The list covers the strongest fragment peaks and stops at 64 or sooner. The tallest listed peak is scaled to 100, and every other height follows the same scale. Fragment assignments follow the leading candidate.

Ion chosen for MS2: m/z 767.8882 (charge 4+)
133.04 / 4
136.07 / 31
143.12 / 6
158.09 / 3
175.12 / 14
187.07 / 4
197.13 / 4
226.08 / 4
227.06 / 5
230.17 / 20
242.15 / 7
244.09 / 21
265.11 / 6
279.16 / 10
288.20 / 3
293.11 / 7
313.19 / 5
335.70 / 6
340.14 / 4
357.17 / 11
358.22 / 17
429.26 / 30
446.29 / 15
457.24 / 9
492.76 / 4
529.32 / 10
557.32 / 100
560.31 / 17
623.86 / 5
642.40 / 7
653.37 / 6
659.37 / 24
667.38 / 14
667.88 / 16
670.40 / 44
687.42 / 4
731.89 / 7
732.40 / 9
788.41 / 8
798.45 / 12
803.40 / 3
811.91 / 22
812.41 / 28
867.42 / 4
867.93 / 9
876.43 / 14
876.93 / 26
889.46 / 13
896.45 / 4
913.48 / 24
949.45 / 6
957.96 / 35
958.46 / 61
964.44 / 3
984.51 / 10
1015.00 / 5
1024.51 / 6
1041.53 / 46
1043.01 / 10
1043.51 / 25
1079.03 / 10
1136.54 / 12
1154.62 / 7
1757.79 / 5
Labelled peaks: immonium C(cam) at 133.04, immonium Y at 136.07, y1-NH3 at 158.09, y1 at 175.12, DA internal at 187.07, whole tag at 230.17, QL internal at 242.15, QD internal at 244.09, YE-CO internal at 265.11, y2 at 288.20, YE internal at 293.11, LQD internal at 357.17, b1 at 358.22, b2 at 429.26, a3 at 529.32, b3 at 557.32, y5 at 560.31, y9^2+ at 623.86, a4 at 642.40, b4-NH3 at 653.37, y6 at 659.37, y10^2+ at 667.38, y10^2+ iso1 at 667.88, b4 at 670.40, y11^2+ at 731.89, y11^2+ iso1 at 732.40, y7 at 788.41, b5 at 798.45, y12-NH3^2+ at 803.40, y12^2+ at 811.91, y12^2+ iso1 at 812.41, y13-H2O^2+ at 867.42, y13-H2O^2+ iso1 at 867.93, y13^2+ at 876.43, y13^2+ iso1 at 876.93, y8 at 889.46, b6-NH3 at 896.45, b6 at 913.48, y14-NH3^2+ at 949.45, y14^2+ at 957.96, y14^2+ iso1 at 958.46, b7 at 984.51, b8-NH3 at 1024.51, b8 at 1041.53, y16^2+ at 1043.01, b9 at 1154.62
ID: [+229.1629]-QAQLQDAGIYEC[+57.0215]ESK[+229.1629]TEVGSQLR
Certainty: 99%
Runners-up: nothing close
Mods: a TMT 6/10/11-plex tag on the N-terminus, carbamidomethylation on C12 and a TMT 6/10/11-plex tag on K15
Calculated monoisotopic mass: 3067.5650 Da
Precursor error: -13.5 ppm
Bonds covered: 20 of 22
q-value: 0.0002
Neutral mass: 3067.524 Da
Stretches of unproven order: G19-Q21

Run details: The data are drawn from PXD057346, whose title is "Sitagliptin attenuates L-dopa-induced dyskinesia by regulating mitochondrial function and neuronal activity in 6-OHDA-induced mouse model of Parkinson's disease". organism=Mus musculus. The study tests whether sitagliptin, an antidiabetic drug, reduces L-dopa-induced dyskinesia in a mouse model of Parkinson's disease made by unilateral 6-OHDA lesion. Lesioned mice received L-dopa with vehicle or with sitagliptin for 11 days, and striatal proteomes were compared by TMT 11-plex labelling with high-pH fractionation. The sample: run type: fraction series; material: striatum; mixed conditions: vehicle + L-dopa and sitagliptin + L-dopa; fraction: fraction 11. The digestion used trypsin. Acquired on Orbitrap Exploris 240 with HCD.